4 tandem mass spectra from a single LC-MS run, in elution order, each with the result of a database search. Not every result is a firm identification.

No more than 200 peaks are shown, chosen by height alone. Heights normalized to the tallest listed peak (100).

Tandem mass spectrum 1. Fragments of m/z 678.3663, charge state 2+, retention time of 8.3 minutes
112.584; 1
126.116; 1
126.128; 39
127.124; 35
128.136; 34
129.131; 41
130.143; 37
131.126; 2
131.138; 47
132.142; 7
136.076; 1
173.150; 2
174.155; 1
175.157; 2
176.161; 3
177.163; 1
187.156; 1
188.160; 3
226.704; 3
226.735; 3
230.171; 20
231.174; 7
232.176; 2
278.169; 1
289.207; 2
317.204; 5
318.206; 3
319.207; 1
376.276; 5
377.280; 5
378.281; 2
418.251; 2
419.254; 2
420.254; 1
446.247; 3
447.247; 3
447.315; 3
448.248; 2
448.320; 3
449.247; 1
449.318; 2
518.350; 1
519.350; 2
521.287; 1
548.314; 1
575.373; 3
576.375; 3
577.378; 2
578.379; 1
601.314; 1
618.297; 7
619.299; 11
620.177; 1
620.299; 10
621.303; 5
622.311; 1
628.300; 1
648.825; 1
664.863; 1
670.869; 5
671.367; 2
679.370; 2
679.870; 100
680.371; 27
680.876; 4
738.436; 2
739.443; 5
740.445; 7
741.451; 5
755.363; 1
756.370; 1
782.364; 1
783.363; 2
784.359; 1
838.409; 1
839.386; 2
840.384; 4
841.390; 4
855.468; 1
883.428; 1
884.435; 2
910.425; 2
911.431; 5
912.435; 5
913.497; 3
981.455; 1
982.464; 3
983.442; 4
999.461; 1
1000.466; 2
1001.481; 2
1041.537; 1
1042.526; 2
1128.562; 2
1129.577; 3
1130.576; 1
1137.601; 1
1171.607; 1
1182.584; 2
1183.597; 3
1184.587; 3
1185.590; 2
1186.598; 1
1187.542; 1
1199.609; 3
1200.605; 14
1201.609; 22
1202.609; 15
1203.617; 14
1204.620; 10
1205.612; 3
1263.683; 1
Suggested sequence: (tmt)-SEGDYGAAK(tmt)
Match confidence: 0.90
PTMs: a TMT 6/10/11-plex tag on the N-terminus and a TMT 6/10/11-plex tag on K9; Mass error: +3.4 ppm; Matched intensity: 43%
Matched peaks: 126.116: reporter | 126.128: reporter | 127.124: reporter | 128.136: reporter | 129.131: reporter | 130.143: reporter | 131.138: reporter | 132.142: reporter isotope | 136.076: imm(Y) | 230.171: cleaved tag | 231.174: cleaved tag isotope | 232.176: cleaved tag 2nd isotope | 289.207: a1 | 317.204: b1 | 376.276: y1 | 418.251: a2 | 446.247: b2 | 447.315: y2 | 518.350: y3 | 575.373: y4 | 618.297: b4 | 738.436: y5

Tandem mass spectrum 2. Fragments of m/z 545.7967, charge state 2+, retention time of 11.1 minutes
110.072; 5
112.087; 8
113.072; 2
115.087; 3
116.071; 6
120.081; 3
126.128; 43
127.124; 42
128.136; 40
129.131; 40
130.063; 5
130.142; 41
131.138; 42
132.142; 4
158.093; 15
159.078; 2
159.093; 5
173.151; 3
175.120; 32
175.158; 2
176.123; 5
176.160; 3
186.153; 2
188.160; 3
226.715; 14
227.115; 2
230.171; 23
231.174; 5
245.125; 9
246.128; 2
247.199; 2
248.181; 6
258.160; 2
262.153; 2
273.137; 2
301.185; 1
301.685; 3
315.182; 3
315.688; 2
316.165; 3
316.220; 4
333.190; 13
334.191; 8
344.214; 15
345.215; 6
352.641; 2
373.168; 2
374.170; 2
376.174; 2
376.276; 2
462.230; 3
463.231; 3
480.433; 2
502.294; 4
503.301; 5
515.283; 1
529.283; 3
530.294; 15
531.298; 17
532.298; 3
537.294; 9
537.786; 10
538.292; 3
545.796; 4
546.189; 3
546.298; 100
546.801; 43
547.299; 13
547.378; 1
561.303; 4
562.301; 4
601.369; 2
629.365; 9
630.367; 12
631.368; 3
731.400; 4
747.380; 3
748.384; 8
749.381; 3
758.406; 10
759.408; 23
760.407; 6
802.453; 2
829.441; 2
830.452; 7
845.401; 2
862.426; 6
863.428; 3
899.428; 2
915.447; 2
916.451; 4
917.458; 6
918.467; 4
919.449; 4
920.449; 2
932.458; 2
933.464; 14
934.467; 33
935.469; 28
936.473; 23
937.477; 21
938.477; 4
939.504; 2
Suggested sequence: (tmt)-NWVEASR
Match confidence: 0.90
PTMs: a TMT 6/10/11-plex tag on the N-terminus; Mass error: +1.7 ppm; Matched intensity: 46%
Matched peaks: 112.087: imm(R-NH3) | 126.128: reporter | 127.124: reporter | 128.136: reporter | 129.131: reporter | 130.142: reporter | 131.138: reporter | 132.142: reporter isotope | 158.093: y1-NH3 | 159.093: imm(W) | 175.120: y1 | 176.123: y1 isotope | 230.171: cleaved tag | 231.174: cleaved tag isotope | 245.125: y2-NH3 | 246.128: y2-NH3 isotope | 262.153: y2 | 315.182: y3-H2O | 316.165: y3-NH3 | 316.220: a1 | 333.190: y3 | 344.214: b1 | 345.215: b1 isotope | 462.230: y4 | 502.294: a2 | 530.294: b2 | 545.796: precursor 2+ | 561.303: y5 | 601.369: a3 | 629.365: b3 | 747.380: y6 | 758.406: b4 | 829.441: b5

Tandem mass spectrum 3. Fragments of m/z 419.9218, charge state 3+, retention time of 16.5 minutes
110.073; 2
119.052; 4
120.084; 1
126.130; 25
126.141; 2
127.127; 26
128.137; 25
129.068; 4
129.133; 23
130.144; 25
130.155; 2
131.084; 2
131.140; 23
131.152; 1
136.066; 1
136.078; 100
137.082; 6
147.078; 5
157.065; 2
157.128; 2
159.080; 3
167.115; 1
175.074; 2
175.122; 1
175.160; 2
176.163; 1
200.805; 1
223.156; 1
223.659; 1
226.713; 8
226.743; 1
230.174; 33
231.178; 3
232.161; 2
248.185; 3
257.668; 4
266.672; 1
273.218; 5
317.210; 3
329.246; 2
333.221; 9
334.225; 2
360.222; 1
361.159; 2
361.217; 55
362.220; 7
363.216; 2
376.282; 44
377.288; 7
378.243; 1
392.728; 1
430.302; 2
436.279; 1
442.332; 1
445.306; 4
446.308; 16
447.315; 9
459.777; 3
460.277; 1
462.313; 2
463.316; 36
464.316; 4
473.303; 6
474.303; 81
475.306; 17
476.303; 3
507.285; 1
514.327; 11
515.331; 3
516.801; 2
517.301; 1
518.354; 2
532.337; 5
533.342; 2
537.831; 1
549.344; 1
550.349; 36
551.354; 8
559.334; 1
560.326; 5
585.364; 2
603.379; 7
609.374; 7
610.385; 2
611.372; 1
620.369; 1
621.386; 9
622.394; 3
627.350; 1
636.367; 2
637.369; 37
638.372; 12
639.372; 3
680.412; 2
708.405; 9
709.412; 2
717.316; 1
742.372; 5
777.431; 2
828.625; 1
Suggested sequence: (tmt)-MIYASSK(tmt)
Match confidence: 0.65
Also possible: (tmt)-MLYASSK(tmt), 0.30
Matched peaks (best match): 126.130: reporter | 127.127: reporter | 128.137: reporter | 129.133: reporter | 130.144: reporter | 131.084: int. AS-CO | 131.140: reporter | 131.152: reporter | 136.078: imm(Y) | 137.082: imm(Y) isotope | 147.078: int. SS-CO | 157.065: int. SS-H2O | 159.080: int. AS | 175.074: int. SS | 223.156: y2-H2O 2+ | 230.174: cleaved tag | 231.178: cleaved tag isotope | 232.161: y2 2+ | 266.672: y3-H2O 2+ | 333.221: a1 | 334.225: a1 isotope | 361.217: b1 | 362.220: b1 isotope | 376.282: y1 | 377.288: y1 isotope | 392.728: y5 2+ | 445.306: y2-H2O | 446.308: a2 | 447.315: a2 isotope | 463.316: y2 | 464.316: y2 isotope | 474.303: b2 | 475.306: b2 isotope | 476.303: b2 2nd isotope | 532.337: y3-H2O | 533.342: y3-H2O isotope | 550.349: y3 | 551.354: y3 isotope | 603.379: y4-H2O | 609.374: a3 | 610.385: a3 isotope | 621.386: y4 | 622.394: y4 isotope | 637.369: b3 | 638.372: b3 isotope | 639.372: b3 2nd isotope | 680.412: a4 | 708.405: b4 | 709.412: b4 isotope | 777.431: b5-H2O

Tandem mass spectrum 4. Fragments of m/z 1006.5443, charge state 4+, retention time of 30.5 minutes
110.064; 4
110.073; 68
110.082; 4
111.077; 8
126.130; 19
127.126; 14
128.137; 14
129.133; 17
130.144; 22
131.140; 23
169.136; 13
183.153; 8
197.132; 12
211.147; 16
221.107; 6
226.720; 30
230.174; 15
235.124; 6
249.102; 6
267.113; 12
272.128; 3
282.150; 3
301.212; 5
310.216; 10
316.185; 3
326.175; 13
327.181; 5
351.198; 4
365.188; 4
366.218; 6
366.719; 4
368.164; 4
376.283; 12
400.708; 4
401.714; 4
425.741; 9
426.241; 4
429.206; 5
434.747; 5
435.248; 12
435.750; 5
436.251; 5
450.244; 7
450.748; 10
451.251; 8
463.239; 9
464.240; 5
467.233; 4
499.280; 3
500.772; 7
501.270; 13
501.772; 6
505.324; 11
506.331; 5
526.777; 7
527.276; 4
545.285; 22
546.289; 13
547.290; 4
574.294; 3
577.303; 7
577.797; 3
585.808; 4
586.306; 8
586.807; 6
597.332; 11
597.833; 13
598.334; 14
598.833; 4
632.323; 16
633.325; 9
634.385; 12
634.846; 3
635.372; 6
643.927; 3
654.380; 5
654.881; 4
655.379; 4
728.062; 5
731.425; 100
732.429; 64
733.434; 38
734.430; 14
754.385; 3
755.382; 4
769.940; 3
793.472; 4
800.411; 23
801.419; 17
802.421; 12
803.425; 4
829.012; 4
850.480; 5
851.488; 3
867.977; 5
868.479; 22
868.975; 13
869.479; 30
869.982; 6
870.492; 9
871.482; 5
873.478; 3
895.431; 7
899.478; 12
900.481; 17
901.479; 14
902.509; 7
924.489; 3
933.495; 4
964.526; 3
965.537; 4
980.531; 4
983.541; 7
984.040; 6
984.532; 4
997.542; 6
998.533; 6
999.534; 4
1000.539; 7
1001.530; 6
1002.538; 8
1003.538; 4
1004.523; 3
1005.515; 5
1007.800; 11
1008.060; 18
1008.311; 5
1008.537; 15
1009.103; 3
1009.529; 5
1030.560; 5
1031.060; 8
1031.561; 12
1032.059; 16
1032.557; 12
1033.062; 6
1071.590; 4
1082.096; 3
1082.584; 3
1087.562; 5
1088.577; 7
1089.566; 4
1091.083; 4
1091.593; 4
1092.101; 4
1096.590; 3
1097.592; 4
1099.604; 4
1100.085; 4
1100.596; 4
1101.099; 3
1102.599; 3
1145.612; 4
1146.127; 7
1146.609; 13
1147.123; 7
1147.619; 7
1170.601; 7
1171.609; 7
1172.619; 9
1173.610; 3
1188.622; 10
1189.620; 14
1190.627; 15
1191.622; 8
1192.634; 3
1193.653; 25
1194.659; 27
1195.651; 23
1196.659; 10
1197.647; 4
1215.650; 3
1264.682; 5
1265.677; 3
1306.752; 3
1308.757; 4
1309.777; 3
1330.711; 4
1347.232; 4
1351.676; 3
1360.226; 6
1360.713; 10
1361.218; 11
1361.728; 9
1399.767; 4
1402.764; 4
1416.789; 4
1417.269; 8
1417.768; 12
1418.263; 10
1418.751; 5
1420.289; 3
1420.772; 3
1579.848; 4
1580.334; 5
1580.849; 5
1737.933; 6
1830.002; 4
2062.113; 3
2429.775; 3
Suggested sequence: (tmt)-AEDSPAVTSTPLVVTEHPVEPTTELPVEHPEEK(tmt)
Match confidence: 0.99
PTMs: a TMT 6/10/11-plex tag on the N-terminus and a TMT 6/10/11-plex tag on K33; Mass error: +17.5 ppm; Matched intensity: 62%; Taxon: Arabidopsis thaliana
Matched peaks: 110.073: imm(H) | 111.077: imm(H) isotope | 126.130: reporter | 127.126: reporter | 128.137: reporter | 129.133: reporter | 130.144: reporter | 131.140: reporter | 169.136: int. PV-CO | 183.153: int. PL-CO | 197.132: int. PV | 211.147: int. PL | 230.174: cleaved tag | 235.124: int. HP | 249.102: int. EH-H2O | 267.113: int. EH | 301.212: b1 | 310.216: int. PLV | 326.175: int. PVE | 327.181: int. PVE isotope | 366.218: y4 2+ | 366.719: y4 2+ isotope | 368.164: int. TEH | 376.283: y1 | 425.741: y5-H2O 2+ | 426.241: y5-H2O 2+ isotope | 429.206: int. EPTT | 434.747: y5 2+ | 463.239: int. EHPV | 464.240: int. EHPV isotope | 467.233: int. VTEH | 499.280: y6 2+ | 505.324: y2 | 506.331: y2 isotope | 545.285: b3 | 546.289: b3 isotope | 547.290: b3 2nd isotope | 597.332: y8 2+ | 597.833: y8 2+ isotope | 598.334: y8 2+ 2nd isotope | 598.833: y8 2+ 3rd isotope | 632.323: b4 | 633.325: b4 isotope | 634.385: y3 | 731.425: y4 | 732.429: y4 isotope | 733.434: y4 2nd isotope | 734.430: y4 3rd isotope | 800.411: b6 | 801.419: b6 isotope | 802.421: b6 2nd isotope | 803.425: b6 3rd isotope | 850.480: y5-H2O | 851.488: y5-H2O isotope | 867.977: y13 2+ | 868.479: y5 | 871.482: a7 | 899.478: b7 | 997.542: y6 | 998.533: y6 isotope | 999.534: y6 2nd isotope | 1000.539: b8 | 1001.530: b8 isotope | 1008.537: y25 3+ | 1030.560: y16 2+ | 1031.060: b18 2+ | 1031.561: b18 2+ isotope | 1032.059: b18 2+ 2nd isotope | 1032.557: b18 2+ 3rd isotope | 1071.590: b19-H2O 2+ | 1087.562: b9 | 1088.577: b9 isotope | 1089.566: b9 2nd isotope | 1096.590: y7 | 1097.592: y7 isotope | 1170.601: b10-H2O | 1171.609: b10-H2O isotope | 1172.619: b10-H2O 2nd isotope | 1173.610: b10-H2O 3rd isotope | 1188.622: b10 | 1189.620: b10 isotope | 1190.627: b10 2nd isotope | 1191.622: b10 3rd isotope | 1193.653: y8 | 1194.659: y8 isotope | 1195.651: y8 2nd isotope | 1196.659: y8 3rd isotope | 1306.752: y9

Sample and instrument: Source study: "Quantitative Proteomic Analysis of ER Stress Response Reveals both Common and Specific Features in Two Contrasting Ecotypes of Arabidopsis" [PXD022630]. Origin (species): Arabidopsis thaliana. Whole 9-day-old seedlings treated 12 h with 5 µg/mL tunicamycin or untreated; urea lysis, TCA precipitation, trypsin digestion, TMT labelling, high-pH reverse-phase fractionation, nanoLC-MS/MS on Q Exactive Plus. Conditions of this sample: material: whole seedlings. Proteins were subjected to digestion with trypsin. Fragmentation = HCD.